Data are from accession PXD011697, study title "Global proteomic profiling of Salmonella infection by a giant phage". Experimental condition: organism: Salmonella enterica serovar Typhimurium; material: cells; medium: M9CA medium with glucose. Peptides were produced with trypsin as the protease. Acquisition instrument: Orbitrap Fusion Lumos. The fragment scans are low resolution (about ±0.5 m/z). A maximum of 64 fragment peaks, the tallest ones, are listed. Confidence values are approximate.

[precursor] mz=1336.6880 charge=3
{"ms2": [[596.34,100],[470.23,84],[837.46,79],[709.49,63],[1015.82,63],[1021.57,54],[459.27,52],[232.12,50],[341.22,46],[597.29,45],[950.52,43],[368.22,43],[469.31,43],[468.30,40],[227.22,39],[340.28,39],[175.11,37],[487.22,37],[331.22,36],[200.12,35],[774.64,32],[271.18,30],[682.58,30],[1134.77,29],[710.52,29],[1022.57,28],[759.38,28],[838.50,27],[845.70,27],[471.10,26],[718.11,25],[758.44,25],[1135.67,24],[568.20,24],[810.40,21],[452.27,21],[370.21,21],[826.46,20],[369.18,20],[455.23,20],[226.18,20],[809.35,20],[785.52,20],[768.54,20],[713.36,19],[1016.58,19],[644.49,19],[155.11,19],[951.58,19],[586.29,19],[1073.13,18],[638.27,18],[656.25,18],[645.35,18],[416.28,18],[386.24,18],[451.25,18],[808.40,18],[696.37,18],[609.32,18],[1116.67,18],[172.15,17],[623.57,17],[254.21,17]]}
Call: QAADTPEIQQLQQQVADNPQDAALATQLALQLHQVGR
Est. probability: 0.99
Lower-ranked matches: none close
PTMs: none
Formula: C170H279N53O59
Precursor mass error: -1.0 ppm
Bonds covered: 21 of 36
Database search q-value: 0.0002
Observed mass: 4007.042 Da
Peaks accounted for: {"172.15": "a2", "175.11": "y1", "200.12": "b2", "232.12": "y2", "254.21": "b3-NH3", "271.18": "b3", "331.22": "y3", "386.24": "b4", "459.27": "y4", "470.23": "b5-NH3", "471.10": "b5-NH3 13C", "487.22": "b5", "596.34": "y5", "597.29": "y5 13C", "682.58": "y12++", "696.37": "b7-NH3", "709.49": "y6", "710.52": "y6 13C", "713.36": "b7", "718.11": "y13++", "774.64": "y14++", "808.40": "b8-H2O", "809.35": "b8-NH3", "826.46": "b8", "837.46": "y7", "838.50": "y7 13C", "845.70": "y16++", "950.52": "y8", "951.58": "y8 13C", "1015.82": "y19++", "1021.57": "y9", "1022.57": "y9 13C", "1116.67": "y10-H2O", "1134.77": "y10", "1135.67": "y10 13C"}